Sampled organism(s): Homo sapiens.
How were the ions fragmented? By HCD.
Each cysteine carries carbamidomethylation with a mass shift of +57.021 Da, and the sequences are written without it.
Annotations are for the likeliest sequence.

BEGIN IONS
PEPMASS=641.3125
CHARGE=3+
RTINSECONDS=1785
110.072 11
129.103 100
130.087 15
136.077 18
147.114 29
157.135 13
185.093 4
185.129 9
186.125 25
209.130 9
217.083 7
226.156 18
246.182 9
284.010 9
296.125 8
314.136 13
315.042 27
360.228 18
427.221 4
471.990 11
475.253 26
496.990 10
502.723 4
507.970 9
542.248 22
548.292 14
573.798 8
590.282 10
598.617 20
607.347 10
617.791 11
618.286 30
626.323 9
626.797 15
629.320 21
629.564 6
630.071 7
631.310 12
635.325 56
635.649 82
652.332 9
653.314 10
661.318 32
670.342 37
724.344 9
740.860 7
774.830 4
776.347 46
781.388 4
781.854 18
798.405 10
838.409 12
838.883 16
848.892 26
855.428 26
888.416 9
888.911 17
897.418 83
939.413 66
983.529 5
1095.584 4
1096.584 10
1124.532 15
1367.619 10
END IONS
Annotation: y1 +K at 147.114; y2 +V at 246.182; y3 +N at 360.228; y4 +D at 475.253; y5 +D at 590.282; y6 +A at 661.318; y7 +D at 776.347; y8 +Y at 939.413; y10 +GK at 1124.532; y11 2+ +Q at 626.797; y12 +D at 1367.619; y13 2+ +L at 740.860; y15 2+ +SE at 848.892; y16 2+ +P at 897.418; y16 3+ at 598.617; b2 +KP at 226.156; b6 at 670.342; b7 +Q at 798.405; b8 +G at 855.428; b9 +K at 983.529; b10 2+ +Y at 573.798; b11 2+ +D at 631.310; b13 2+ +AD at 724.344; b14 2+ +D at 781.854; b15 2+ +N at 838.883; b16 2+ +V at 888.416; y1-H2O at 129.103; y1-NH3 at 130.087; y11-H2O 2+ at 617.791; y11-NH3 2+ at 618.286; y16-NH3 2+ at 888.911; b2-NH3 at 209.130; b6-H2O at 652.332; b6-NH3 at 653.314; b7-NH3 at 781.388; b8-NH3 at 838.409; internal PS at 185.093; internal GK at 186.125; internal SE at 217.083; internal PSE-H2O at 296.125; internal PSE at 314.136; internal PSEL at 427.221; internal PSELD at 542.248; imm. Y at 136.077
Rank 1: KPSELDQGKYDADDNVK
Est. probability: 99%
Mods: none; Molecular formula: C81H128N22O32; Theoretical neutral mass: 1920.9065 Da; Measured neutral mass: 1920.916 Da